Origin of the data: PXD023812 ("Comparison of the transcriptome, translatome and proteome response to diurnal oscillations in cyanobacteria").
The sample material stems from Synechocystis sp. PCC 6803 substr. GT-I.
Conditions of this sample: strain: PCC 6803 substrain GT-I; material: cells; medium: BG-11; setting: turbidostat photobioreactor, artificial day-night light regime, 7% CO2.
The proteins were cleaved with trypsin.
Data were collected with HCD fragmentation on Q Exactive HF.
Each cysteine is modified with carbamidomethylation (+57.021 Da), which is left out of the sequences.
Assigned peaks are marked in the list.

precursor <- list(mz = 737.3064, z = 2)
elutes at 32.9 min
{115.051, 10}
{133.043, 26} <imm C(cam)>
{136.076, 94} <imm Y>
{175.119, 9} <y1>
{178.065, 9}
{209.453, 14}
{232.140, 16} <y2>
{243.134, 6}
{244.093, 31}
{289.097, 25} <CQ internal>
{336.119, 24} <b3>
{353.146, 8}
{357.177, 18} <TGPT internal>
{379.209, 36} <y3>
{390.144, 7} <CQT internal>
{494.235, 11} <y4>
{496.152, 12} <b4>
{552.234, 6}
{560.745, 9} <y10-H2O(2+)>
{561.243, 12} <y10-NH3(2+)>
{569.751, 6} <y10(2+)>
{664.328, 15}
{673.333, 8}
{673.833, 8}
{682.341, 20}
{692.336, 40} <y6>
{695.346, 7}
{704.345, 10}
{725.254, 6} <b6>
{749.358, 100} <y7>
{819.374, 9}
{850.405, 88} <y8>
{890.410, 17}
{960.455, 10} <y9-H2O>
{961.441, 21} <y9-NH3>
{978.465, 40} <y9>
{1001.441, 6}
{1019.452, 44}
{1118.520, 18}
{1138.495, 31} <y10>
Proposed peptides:
- N[+0.9840]GYCQTGPTDFGR (prob. 98%)
Modified residues: deamidation on N1; Bond coverage: 9 of 12; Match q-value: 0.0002; Observed mass: 1472.598 Da; Residues the ladder does not order: N1-Y3, P8-T9